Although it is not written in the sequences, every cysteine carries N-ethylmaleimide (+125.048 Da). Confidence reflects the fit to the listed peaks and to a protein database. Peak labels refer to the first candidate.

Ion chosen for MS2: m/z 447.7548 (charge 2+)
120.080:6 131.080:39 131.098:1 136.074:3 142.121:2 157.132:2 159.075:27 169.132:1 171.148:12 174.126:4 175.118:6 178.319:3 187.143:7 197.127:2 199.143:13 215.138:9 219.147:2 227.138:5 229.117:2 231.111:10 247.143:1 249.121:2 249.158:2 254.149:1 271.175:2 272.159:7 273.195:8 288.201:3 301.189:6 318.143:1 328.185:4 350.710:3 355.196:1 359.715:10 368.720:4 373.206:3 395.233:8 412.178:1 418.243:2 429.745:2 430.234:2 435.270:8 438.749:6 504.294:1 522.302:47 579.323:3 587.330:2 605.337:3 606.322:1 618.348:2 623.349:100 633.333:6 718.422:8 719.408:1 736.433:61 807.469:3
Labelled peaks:
y(5) 623.349
y(6) 736.433
y(4) 522.302
a(2) 131.080
b(2) 159.075
y(6)-H2O^2+ 359.715
int(LT) 215.138
y(6)-H2O 718.422
y(3) 435.270
y(7)-H2O^2+ 395.233
int(LT-CO) 187.143
b(3) 272.159
y(1) 175.118
precursor-H2O^2+ 438.749
imm. F 120.080
y(6)^2+ 368.720
b(4) 373.206
y(5)-H2O 605.337
y(7) 807.469
y(2) 288.201
y(2)-NH3 271.175
y(3)-NH3 418.243
int(LT-H2O) 197.127
y(5)-NH3 606.322
b(4)-H2O 355.196
b(3)-H2O 254.149
y(6)-NH3 719.408
y(4)-H2O 504.294
Matches: {"SALTSFLR": "99%"}
Formula: C40H67N11O12
Explained intensity: 78%
Bonds covered: 7 of 7
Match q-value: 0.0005

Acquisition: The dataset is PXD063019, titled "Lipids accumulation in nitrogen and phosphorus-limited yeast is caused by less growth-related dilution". Species listed for the study: Yarrowia lipolytica and Rhodotorula toruloides. Experimental condition: strain: IFO0880; material: cells; method: label-free data-dependent acquisition, Orbitrap Fusion Lumos. The proteins were cleaved with trypsin. MS/MS fragmentation: HCD.